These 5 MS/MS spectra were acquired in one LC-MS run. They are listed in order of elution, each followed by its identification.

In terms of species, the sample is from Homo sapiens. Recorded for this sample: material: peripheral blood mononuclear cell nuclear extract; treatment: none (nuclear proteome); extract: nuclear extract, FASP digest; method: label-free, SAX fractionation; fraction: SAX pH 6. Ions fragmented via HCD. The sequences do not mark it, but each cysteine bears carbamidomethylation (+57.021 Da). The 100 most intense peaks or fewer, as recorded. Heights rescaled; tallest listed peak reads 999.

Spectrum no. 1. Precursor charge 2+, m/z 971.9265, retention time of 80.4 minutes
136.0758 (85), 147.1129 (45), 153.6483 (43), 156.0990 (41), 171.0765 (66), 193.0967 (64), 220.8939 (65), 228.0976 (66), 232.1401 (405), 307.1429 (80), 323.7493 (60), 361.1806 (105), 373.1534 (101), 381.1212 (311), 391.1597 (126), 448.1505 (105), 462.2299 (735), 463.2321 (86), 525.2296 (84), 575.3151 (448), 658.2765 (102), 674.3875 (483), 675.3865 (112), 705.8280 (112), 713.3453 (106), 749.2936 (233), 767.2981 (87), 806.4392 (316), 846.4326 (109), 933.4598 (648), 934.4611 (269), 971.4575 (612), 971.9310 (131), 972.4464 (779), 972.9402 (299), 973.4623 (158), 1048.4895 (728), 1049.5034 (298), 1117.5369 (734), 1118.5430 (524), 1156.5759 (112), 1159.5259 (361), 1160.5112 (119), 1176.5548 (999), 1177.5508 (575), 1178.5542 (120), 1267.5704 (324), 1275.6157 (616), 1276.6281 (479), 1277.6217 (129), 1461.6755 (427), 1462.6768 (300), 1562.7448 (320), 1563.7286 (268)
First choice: YGCTGEVQDSGDVITEGR (0.99)
Fragment ions:
- 136.08: imm(Y)
- 193.10: a2
- 232.14: y2
- 361.18: y3
- 381.12: b3
- 448.15: int CTGE
- 462.23: y4
- 463.23: y4 isotope
- 575.32: y5
- 674.39: y6
- 675.39: y6 isotope
- 749.29: b7-H2O
- 767.30: b7
- 846.43: y8
- 933.46: y9
- 934.46: y9 isotope
- 971.93: prec 2+
- 1048.49: y10
- 1159.53: y11-NH3
- 1176.55: y11
- 1177.55: y11 isotope
- 1178.55: y11 2nd isotope
- 1275.62: y12
- 1276.63: y12 isotope
- 1277.62: y12 2nd isotope
- 1461.68: y14
- 1462.68: y14 isotope
- 1562.74: y15

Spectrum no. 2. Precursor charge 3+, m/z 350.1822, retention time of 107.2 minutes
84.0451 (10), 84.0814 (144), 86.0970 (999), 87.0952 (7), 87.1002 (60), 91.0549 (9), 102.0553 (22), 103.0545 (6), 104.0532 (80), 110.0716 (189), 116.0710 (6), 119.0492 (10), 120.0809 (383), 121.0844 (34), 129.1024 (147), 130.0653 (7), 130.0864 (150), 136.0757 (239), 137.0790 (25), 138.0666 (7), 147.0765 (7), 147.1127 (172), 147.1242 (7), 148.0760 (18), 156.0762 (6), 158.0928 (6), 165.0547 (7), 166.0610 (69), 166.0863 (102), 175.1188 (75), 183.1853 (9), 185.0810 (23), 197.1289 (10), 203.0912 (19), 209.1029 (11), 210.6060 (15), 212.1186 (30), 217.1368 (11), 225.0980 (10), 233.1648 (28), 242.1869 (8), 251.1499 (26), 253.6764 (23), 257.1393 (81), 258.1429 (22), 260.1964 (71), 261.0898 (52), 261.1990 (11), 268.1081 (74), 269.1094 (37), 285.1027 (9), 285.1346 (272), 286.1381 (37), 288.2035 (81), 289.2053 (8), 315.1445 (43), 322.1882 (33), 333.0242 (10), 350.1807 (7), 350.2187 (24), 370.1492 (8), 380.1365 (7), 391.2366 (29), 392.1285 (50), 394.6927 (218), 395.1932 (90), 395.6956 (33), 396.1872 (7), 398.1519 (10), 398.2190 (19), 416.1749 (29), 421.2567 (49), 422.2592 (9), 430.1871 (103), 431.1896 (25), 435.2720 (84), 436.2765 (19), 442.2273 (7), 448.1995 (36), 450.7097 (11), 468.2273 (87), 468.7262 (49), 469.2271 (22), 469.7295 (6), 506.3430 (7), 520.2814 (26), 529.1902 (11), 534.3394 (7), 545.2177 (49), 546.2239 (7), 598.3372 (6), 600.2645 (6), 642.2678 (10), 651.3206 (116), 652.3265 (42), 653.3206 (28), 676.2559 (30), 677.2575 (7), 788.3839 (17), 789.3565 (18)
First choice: IFHMEMLK (0.99)
Fragment ions:
- 84.05: imm(E-H2O)
- 84.08: imm(K-NH3)
- 86.10: imm(L/I)
- 87.10: imm(L/I) isotope
- 102.06: imm(E)
- 104.05: imm(M)
- 110.07: imm(H)
- 120.08: imm(F)
- 121.08: imm(F) isotope
- 129.10: y1-H2O
- 130.09: y1-NH3
- 147.11: y1
- 233.16: a2
- 242.19: y2-H2O
- 257.14: int FH-CO
- 258.14: int FH-CO isotope
- 260.20: y2
- 261.09: int ME
- 261.20: y2 isotope
- 285.13: int FH
- 286.14: int FH isotope
- 350.18: prec 3+
- 380.14: int HME-H2O
- 391.24: y3
- 392.13: int MEM
- 394.69: y6 2+
- 395.19: y6 2+ isotope
- 395.70: y6 2+ 2nd isotope
- 398.15: int HME
- 398.22: b3
- 416.17: int FHM
- 468.23: y7 2+
- 468.73: y7 2+ isotope
- 469.23: y7 2+ 2nd isotope
- 469.73: y7 2+ 3rd isotope
- 520.28: y4
- 529.19: int HMEM
- 545.22: int FHME
- 546.22: int FHME isotope
- 651.32: y5
- 652.33: y5 isotope
- 788.38: y6

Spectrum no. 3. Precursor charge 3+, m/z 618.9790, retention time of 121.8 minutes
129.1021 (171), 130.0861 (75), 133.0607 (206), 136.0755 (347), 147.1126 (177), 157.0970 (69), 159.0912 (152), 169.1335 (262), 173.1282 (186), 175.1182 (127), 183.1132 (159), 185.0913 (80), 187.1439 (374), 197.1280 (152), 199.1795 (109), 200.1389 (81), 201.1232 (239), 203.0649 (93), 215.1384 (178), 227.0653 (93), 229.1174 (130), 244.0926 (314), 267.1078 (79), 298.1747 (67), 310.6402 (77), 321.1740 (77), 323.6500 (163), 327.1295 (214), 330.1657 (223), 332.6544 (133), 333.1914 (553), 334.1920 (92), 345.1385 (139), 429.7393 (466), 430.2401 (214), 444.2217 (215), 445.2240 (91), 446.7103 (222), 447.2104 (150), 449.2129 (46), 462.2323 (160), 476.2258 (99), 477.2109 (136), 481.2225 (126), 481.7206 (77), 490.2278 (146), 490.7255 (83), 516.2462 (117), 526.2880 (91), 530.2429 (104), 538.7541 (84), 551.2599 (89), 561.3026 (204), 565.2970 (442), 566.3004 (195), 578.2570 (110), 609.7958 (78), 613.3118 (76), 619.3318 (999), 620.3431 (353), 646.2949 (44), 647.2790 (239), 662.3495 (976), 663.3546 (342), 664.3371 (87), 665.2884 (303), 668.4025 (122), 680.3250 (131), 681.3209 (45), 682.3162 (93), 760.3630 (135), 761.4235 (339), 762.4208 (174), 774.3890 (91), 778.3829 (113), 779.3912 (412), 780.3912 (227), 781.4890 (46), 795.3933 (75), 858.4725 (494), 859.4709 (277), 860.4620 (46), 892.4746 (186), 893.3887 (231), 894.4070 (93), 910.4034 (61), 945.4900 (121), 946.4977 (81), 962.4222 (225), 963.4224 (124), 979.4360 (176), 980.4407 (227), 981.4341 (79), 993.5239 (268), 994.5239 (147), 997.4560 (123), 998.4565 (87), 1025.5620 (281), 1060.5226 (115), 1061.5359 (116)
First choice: QVEHTSLDSPVTVEWK (0.99)
Fragment ions:
- 129.10: y1-H2O
- 130.09: y1-NH3
- 147.11: y1
- 157.10: int SP-CO
- 159.09: imm(W)
- 169.13: int PV-CO
- 173.13: int SL-CO
- 183.11: int SL-H2O
- 185.09: int SP
- 197.13: int PV
- 200.14: a2
- 201.12: int SL
- 203.06: int DS
- 229.12: int VE
- 267.11: int EH
- 298.17: int PVT
- 330.17: int TVE
- 332.65: b6-H2O 2+
- 333.19: y2
- 334.19: y2 isotope
- 429.74: y7 2+
- 430.24: y7 2+ isotope
- 444.22: y3-H2O
- 445.22: y3-H2O isotope
- 446.71: b8-H2O 2+
- 447.21: b8-H2O 2+ isotope
- 462.23: y3
- 476.23: b4-H2O
- 477.21: b4-NH3
- 490.23: b9-H2O 2+
- 490.73: b9-H2O 2+ isotope
- 516.25: int TVEW
- 526.29: int PVTVE
- 538.75: b10-H2O 2+
- 561.30: y4
- 578.26: b5-NH3
- 613.31: prec-NH3 3+
- 662.35: y5
- 663.35: y5 isotope
- 665.29: b6-NH3
- 682.32: b6
- 761.42: y6
- 762.42: y6 isotope
- 778.38: b7-NH3
- 795.39: b7
- 858.47: y7
- 859.47: y7 isotope
- 893.39: b8-NH3
- 945.49: y8
- 946.50: y8 isotope
- 979.44: b9-H2O
- 980.44: b9-NH3
- 997.46: b9
- 998.46: b9 isotope
- 1060.52: y9
Apparently also in the isolation window: DQTIVDPFSSK [z=2] - b2 244.09, y3 321.17, b3 345.14, y5 565.30, y6 680.33, y7 779.39, y8 892.47, y9 993.52

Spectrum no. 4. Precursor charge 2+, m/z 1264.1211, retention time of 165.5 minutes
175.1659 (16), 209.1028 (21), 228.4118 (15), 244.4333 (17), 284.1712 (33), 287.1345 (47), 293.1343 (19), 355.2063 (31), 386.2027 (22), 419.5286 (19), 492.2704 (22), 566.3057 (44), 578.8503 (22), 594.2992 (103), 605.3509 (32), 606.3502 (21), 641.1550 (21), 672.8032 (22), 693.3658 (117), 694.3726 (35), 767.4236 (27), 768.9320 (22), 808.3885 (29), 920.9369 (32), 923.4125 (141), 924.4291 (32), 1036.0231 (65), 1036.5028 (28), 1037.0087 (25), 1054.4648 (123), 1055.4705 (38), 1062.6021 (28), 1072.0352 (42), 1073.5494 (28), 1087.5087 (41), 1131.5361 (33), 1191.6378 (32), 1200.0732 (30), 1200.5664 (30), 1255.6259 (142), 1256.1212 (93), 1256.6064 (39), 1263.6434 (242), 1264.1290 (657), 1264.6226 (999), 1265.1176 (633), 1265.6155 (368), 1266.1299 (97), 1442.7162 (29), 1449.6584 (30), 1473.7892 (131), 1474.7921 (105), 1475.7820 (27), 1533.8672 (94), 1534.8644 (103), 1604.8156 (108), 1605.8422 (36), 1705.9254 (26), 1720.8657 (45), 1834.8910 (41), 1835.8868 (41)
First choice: TNAVAHVDDMPNALSALSDLHAHK (0.99)
Fragment ions:
- 209.10: int AH
- 284.17: y2
- 287.13: b3
- 355.21: y3
- 386.20: b4
- 492.27: y4
- 566.31: a6
- 594.30: b6
- 605.35: y5
- 606.35: y5 isotope
- 693.37: b7
- 694.37: b7 isotope
- 808.39: b8
- 923.41: b9
- 1036.02: y19 2+
- 1054.46: b10
- 1055.47: b10 isotope
- 1191.64: y11
- 1255.63: prec-NH3 2+
- 1256.12: prec-NH3 2+ isotope
- 1449.66: b14
- 1473.79: y14
- 1474.79: y14 isotope
- 1604.82: y15
- 1720.87: b17
- 1834.89: y17
- 1835.89: y17 isotope

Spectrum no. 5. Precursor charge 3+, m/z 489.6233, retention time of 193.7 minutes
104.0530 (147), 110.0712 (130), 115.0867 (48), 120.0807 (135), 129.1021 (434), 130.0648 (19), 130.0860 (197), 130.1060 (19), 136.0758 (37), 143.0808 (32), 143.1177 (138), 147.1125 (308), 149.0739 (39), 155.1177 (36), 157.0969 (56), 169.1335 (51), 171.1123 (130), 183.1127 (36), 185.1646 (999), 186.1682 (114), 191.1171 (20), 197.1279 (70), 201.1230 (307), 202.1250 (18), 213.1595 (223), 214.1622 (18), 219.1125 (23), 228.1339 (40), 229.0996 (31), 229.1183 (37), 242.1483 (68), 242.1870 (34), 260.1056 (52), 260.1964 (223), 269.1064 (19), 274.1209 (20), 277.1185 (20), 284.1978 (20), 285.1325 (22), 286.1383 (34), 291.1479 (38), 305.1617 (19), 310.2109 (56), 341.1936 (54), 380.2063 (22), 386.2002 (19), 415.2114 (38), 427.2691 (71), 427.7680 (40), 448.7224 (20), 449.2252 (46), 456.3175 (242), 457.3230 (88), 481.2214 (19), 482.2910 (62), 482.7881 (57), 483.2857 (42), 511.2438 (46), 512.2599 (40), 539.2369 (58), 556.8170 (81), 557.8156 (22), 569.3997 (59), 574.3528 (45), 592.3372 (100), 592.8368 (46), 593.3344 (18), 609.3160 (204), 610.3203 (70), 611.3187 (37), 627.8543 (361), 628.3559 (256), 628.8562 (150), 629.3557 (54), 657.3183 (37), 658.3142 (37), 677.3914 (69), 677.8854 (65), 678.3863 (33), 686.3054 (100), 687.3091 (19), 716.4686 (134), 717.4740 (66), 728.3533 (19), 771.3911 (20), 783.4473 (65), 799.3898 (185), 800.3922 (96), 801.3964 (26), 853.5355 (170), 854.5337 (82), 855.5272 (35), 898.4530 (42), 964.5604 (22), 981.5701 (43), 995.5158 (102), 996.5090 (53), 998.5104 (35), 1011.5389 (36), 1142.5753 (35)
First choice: LVAAMQHFLPVLK (0.99)
Fragment ions:
- 104.05: imm(M)
- 110.07: imm(H)
- 115.09: int AA-CO
- 120.08: imm(F)
- 129.10: y1-H2O
- 130.09: y1-NH3
- 130.11: y1-H2O isotope
- 143.08: int AA
- 143.12: int VA-CO
- 147.11: y1
- 169.13: int PV-CO
- 171.11: int VA
- 185.16: a2
- 186.17: a2 isotope
- 197.13: int PV
- 213.16: b2
- 214.16: b2 isotope
- 242.15: int VAA
- 242.19: y2-H2O
- 260.11: int MQ
- 260.20: y2
- 274.12: int AAM
- 284.20: b3
- 285.13: int HF
- 310.21: int LPV
- 427.27: y7 2+
- 427.77: y7 2+ isotope
- 456.32: y4
- 457.32: y4 isotope
- 556.82: y9 2+
- 569.40: y5
- 592.34: y10 2+
- 592.84: y10 2+ isotope
- 593.33: y10 2+ 2nd isotope
- 627.85: y11 2+
- 628.36: y11 2+ isotope
- 628.86: y11 2+ 2nd isotope
- 629.36: y11 2+ 3rd isotope
- 677.39: y12 2+
- 716.47: y6
- 717.47: y6 isotope
- 853.54: y7
- 854.53: y7 isotope
- 898.45: b8
- 964.56: y8-NH3
- 981.57: y8
- 1011.54: b9